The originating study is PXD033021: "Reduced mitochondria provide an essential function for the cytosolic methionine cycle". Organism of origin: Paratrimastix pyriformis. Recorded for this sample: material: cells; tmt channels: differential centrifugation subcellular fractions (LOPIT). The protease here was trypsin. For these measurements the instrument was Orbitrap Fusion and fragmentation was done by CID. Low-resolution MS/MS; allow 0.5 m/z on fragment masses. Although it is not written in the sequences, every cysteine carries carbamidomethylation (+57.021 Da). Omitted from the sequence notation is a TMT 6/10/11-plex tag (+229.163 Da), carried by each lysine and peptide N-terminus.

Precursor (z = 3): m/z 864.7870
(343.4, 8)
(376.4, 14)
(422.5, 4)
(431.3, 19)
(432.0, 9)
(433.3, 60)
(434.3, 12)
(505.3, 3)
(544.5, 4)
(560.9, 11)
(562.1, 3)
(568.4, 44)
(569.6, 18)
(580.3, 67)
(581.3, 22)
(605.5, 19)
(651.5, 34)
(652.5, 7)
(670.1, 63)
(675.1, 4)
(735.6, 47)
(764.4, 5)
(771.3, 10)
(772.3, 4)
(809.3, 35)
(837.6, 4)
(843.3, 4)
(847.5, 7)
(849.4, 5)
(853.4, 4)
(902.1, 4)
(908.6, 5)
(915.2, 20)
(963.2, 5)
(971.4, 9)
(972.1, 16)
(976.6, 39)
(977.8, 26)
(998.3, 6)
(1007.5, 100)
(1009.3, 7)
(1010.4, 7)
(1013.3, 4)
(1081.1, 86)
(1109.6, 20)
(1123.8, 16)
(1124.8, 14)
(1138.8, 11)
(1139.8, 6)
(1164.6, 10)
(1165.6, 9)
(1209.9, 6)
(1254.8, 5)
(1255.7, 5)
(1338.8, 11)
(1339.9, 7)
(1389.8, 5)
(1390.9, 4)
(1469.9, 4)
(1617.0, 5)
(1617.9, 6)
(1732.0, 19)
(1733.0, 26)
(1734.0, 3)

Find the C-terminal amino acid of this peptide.
K, lysine.

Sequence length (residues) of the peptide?
Peptide length = 20 residues.

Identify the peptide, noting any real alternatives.
LPQPGDATEAEMFDPLAFGK (confidence 0.99)

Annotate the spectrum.
376.4 -> y1, 433.3 -> y2, 580.3 -> y3, 651.5 -> y4, 764.4 -> y5, 431.3 -> y6++, 976.6 -> y7, 1123.8 -> y8, 1254.8 -> y9, 1013.3 -> y17++, 343.4 -> b1, 568.4 -> b3, 837.6 -> b6, 908.6 -> b7, 1138.8 -> b9, 605.5 -> b10++, 1338.8 -> b11, 670.1 -> b11++, 1469.9 -> b12, 735.6 -> b12++, 1617.0 -> b13, 809.3 -> b13++, 1732.0 -> b14, 915.2 -> b15++, 971.4 -> b16++, 1007.5 -> b17++, 998.3 -> b17-H2O++, 434.3 -> y2 13C, 581.3 -> y3 13C, 652.5 -> y4 13C, 977.8 -> y7 13C, 1124.8 -> y8 13C, 1139.8 -> b9 13C, 1339.9 -> b11 13C

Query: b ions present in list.
b1, b3, b6, b7, b9, b10, b11, b12, b13, b14, b15, b16 and b17.

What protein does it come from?
UTP--glucose-1-phosphate uridylyltransferase (PAPYR_4416, A0ABQ8UMH6), residues 585 to 604.

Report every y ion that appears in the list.
y1, y2, y3, y4, y5, y6, y7, y8, y9 and y17.